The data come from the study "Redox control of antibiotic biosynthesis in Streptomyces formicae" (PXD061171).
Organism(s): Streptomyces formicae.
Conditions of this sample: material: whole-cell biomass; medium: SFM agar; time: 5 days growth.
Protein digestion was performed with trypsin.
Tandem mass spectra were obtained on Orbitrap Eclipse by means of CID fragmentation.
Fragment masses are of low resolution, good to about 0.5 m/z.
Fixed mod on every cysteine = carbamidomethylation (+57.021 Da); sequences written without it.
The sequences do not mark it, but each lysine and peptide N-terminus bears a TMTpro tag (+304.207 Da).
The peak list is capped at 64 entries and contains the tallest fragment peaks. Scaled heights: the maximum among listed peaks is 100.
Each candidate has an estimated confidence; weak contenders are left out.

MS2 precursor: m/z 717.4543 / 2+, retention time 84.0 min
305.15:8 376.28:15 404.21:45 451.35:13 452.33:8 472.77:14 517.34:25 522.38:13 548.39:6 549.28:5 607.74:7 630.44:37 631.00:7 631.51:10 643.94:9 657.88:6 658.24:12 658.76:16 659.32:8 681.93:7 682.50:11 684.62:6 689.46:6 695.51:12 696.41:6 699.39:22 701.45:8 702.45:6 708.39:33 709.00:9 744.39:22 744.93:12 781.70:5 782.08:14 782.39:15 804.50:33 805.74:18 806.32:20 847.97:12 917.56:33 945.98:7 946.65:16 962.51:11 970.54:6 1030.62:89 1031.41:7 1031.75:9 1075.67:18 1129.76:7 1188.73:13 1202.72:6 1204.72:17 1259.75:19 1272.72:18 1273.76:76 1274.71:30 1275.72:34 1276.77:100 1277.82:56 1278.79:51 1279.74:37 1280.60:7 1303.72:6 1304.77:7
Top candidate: VLLSSTGLLAR, 99%
Calculated mass: 1432.8938 Da
Matched intensity: 33%
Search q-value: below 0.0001
Residues whose order the peaks leave open: L3-G7
Peak labels: 376.28 [a1]; 404.21 [b1]; 517.34 [b2]; 630.44 [b3 or y6]; 689.46 [a4]; 699.39 [b4-H2O or y7-H2O]; 708.39 [precursor-H2O²⁺]; 804.50 [y8 or b5]; 917.56 [y9]; 962.51 [b7]; 1030.62 [y10]; 1075.67 [b8]; 1188.73 [b9]; 1259.75 [b10]